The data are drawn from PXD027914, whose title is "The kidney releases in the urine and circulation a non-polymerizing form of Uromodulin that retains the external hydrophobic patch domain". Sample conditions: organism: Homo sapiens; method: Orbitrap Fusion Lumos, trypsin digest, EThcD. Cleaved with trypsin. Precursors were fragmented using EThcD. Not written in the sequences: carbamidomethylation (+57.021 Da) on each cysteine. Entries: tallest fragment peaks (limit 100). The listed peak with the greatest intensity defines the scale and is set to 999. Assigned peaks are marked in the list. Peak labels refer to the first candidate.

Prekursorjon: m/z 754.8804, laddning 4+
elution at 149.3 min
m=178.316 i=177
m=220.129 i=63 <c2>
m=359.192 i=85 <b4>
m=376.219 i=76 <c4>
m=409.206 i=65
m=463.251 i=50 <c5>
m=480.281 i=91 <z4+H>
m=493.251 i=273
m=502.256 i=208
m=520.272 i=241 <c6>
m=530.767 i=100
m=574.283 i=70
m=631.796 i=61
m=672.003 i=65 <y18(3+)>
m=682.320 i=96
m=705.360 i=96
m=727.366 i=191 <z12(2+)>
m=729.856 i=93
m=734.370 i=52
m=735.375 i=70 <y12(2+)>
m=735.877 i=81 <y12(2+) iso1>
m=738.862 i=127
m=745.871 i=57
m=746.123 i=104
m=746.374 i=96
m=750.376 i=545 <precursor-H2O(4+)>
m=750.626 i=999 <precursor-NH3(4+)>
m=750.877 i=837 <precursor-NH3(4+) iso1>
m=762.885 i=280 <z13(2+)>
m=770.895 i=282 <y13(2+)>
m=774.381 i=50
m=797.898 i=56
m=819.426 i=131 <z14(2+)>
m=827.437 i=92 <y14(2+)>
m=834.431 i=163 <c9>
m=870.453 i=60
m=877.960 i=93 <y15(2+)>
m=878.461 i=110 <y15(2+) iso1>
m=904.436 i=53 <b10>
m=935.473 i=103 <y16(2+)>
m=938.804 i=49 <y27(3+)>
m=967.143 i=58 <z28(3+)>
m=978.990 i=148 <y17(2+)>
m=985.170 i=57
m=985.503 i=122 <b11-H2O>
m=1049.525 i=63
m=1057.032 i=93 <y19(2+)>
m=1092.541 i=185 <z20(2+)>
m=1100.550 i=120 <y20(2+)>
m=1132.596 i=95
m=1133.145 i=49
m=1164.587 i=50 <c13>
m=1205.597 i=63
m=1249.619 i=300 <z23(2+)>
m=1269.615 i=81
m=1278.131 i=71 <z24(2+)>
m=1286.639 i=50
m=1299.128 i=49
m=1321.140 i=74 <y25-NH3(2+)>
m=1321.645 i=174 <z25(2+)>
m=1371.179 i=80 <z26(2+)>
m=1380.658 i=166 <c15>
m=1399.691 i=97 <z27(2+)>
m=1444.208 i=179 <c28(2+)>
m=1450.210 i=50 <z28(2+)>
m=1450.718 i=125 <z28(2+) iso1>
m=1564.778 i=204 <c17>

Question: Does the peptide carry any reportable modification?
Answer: Yes. Mods: oxidation on M20.

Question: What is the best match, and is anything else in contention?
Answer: {"TTGVSGNLSSVGSDTLANLM(ox)TLWAEGYKK": "99%"}

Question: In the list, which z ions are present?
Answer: z12, z13, z14, z20, z23, z24, z25, z26, z27 and z28.